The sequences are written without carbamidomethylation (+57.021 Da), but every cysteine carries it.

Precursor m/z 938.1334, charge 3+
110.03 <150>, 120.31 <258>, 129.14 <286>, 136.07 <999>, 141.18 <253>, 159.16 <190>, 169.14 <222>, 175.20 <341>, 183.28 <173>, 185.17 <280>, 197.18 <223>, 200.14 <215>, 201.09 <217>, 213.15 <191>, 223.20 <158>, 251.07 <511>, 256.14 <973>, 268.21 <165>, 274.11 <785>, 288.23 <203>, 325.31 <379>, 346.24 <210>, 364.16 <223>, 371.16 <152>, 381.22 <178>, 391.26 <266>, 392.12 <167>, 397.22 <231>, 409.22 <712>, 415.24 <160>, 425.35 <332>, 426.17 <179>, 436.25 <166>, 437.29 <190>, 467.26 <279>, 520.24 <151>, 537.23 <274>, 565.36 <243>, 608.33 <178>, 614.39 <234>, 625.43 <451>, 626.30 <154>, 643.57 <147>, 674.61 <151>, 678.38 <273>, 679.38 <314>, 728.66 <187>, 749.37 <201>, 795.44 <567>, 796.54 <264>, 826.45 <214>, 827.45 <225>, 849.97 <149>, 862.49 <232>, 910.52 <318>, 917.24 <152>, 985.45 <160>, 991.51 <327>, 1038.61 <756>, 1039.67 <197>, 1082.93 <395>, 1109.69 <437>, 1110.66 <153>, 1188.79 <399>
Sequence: GTDYPDPVQAAFIAEQAGADGITVHLR (0.90)
PTMs: none | Error: -1.6 ppm | Matched intensity: 56% | Bonds covered: 12 of 26 | Observed mass: 2811.378 Da
Peaks accounted for:
110.03 <150> <H immonium>, 120.31 <258> <?>, 129.14 <286> <?>, 136.07 <999> <Y immonium>, 141.18 <253> <b(2)-H2O>, 159.16 <190> <b(2)>, 169.14 <222> <?>, 175.20 <341> <y(1)>, 183.28 <173> <?>, 185.17 <280> <?>, 197.18 <223> <?>, 200.14 <215> <?>, 201.09 <217> <?>, 213.15 <191> <y(3)++>, 223.20 <158> <?>, 251.07 <511> <?>, 256.14 <973> <b(3)-H2O>, 268.21 <165> <?>, 274.11 <785> <b(3)>, 288.23 <203> <y(2)>, 325.31 <379> <b(6)++>, 346.24 <210> <?>, 364.16 <223> <?>, 371.16 <152> <?>, 381.22 <178> <?>, 391.26 <266> <?>, 392.12 <167> <?>, 397.22 <231> <?>, 409.22 <712> <a(4)>, 415.24 <160> <?>, 425.35 <332> <y(3)>, 426.17 <179> <?>, 436.25 <166> <?>, 437.29 <190> <b(4)>, 467.26 <279> <?>, 520.24 <151> <?>, 537.23 <274> <?>, 565.36 <243> <?>, 608.33 <178> <?>, 614.39 <234> <?>, 625.43 <451> <y(5)>, 626.30 <154> <y(5) isotope>, 643.57 <147> <?>, 674.61 <151> <?>, 678.38 <273> <?>, 679.38 <314> <b(13)-H2O++>, 728.66 <187> <?>, 749.37 <201> <?>, 795.44 <567> <y(7)>, 796.54 <264> <y(7) isotope>, 826.45 <214> <?>, 827.45 <225> <b(8)-H2O>, 849.97 <149> <?>, 862.49 <232> <?>, 910.52 <318> <y(8)>, 917.24 <152> <?>, 985.45 <160> <?>, 991.51 <327> <?>, 1038.61 <756> <y(10)>, 1039.67 <197> <y(10) isotope>, 1082.93 <395> <y(21)++>, 1109.69 <437> <y(11)>, 1110.66 <153> <y(11) isotope>, 1188.79 <399> <y(23)++>

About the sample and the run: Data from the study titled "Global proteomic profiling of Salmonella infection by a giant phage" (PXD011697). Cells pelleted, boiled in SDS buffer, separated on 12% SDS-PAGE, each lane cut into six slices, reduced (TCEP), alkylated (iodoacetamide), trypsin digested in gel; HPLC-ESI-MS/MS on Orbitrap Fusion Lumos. Experimental condition: organism: Salmonella enterica serovar Typhimurium; material: cells; medium: M9CA medium with glucose. Proteins were proteolysed with trypsin. Measured on Orbitrap Fusion Lumos. Fragments were measured at unit resolution, so match them within 0.5 m/z.